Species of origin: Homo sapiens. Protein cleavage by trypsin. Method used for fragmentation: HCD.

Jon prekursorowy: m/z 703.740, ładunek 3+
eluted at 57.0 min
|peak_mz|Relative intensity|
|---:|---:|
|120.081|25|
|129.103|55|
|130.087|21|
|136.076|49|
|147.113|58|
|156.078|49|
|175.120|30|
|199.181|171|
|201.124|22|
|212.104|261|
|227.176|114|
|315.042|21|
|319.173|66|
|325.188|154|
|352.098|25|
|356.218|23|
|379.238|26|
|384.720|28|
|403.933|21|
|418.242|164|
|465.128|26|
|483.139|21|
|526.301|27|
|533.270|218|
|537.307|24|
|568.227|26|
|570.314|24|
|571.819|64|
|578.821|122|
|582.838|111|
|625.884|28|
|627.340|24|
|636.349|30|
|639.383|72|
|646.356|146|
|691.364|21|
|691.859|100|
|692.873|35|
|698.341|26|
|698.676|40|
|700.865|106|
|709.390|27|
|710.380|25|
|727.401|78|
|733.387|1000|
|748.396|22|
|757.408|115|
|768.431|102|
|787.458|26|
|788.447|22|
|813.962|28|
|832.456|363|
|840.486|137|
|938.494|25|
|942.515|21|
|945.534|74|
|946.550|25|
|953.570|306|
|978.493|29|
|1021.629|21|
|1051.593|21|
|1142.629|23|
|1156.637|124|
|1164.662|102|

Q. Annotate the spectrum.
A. 175.120 (y1 +R); 319.173 (y3 +SG); 418.242 (y4 +V); 533.270 (y5 +D); 646.356 (y6 +L); 733.387 (y7 +S); 832.456 (y8 +V); 945.534 (y9 +L); 1156.637 (y11 +PN); 578.821 (y11^2); 227.176 (b2 +LL); 356.218 (b3 +E); 727.401 (b6 +QKD); 840.486 (b7 +I); 953.570 (b8 +L); 1164.662 (b10 +PN); 582.838 (b10^2); 639.383 (b11^2 +L); 570.314 (y11-17^2); 709.390 (b6-18); 710.380 (b6-17); 199.181 (a2); 201.124 (int. SL); 212.104 (int. PN); 325.188 (int. LPN)

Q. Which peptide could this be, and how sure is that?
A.
1. LLEQKDILPNLVSLDVSGR: near certain, 99%

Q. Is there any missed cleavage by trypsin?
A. Yes: after K5 (1 in all).

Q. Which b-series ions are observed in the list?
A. b2, b3, b6, b7, b8, b10 and b11.